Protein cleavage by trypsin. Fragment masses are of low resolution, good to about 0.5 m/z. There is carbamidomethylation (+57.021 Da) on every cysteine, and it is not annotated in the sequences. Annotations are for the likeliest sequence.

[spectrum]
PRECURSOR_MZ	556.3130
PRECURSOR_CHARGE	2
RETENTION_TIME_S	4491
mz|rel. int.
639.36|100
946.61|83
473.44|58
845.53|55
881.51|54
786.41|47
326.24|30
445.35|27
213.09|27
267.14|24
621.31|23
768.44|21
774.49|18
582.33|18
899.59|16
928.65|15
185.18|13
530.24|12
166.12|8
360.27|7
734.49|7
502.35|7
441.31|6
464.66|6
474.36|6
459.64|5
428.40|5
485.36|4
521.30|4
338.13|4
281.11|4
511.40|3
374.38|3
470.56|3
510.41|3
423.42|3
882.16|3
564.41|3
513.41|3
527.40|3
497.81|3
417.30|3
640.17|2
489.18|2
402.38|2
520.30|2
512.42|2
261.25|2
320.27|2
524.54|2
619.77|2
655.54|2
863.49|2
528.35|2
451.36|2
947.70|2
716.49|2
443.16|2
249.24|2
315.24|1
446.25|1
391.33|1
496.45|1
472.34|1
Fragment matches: 166.12 is y1; 267.14 is y2; 338.13 is y3; 485.36 is y4; 582.33 is y5; 639.36 is y6; 786.41 is y7; 899.59 is y8; 213.09 is b2; 326.24 is b3; 473.44 is b4; 530.24 is b5; 774.49 is b7; 845.53 is b8; 946.61 is b9; 320.27 is y3-H2O; 564.41 is y5-H2O; 621.31 is y6-H2O; 768.44 is y7-H2O; 928.65 is b9-H2O; 185.18 is a2; 445.35 is a4; 502.35 is a5; 474.36 is b4 isotope; 640.17 is y6 isotope; 947.70 is b9 isotope
Suggested sequence: VILFGPFATF, very high, 99%
Chemical formula: C58H82N10O12 | Precursor mass error: +0.1 ppm